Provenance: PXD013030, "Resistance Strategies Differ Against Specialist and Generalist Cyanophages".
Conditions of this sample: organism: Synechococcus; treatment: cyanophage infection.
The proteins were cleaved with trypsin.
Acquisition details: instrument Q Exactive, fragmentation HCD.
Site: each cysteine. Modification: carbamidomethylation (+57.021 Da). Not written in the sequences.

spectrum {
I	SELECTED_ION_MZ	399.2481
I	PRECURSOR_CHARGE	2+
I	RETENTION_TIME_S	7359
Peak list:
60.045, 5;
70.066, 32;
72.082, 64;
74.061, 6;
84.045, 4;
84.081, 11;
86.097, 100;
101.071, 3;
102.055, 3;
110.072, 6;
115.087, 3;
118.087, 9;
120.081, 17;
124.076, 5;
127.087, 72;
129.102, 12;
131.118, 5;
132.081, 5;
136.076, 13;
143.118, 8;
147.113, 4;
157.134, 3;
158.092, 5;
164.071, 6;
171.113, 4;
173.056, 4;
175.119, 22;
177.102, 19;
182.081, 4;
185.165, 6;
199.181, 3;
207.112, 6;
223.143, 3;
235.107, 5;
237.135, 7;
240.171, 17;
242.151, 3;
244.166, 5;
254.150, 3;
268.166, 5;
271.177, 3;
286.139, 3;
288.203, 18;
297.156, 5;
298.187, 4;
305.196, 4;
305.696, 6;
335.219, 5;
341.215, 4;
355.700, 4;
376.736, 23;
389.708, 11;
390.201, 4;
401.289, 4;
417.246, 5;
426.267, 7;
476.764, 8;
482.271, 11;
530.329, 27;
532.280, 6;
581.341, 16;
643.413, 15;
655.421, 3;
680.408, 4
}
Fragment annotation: 70.066 [P immonium], 84.045 [E-18 immonium], 86.097 [L/I immonium], 102.055 [E immonium], 143.118 [a2], 158.092 [y1-17], 171.113 [b2], 175.119 [y1], 240.171 [a3], 268.166 [b3], 417.246 [y3], 530.329 [y4]
Proposed peptides:
1) LGPLLER [medium]
Precursor neutral mass: 796.482 Da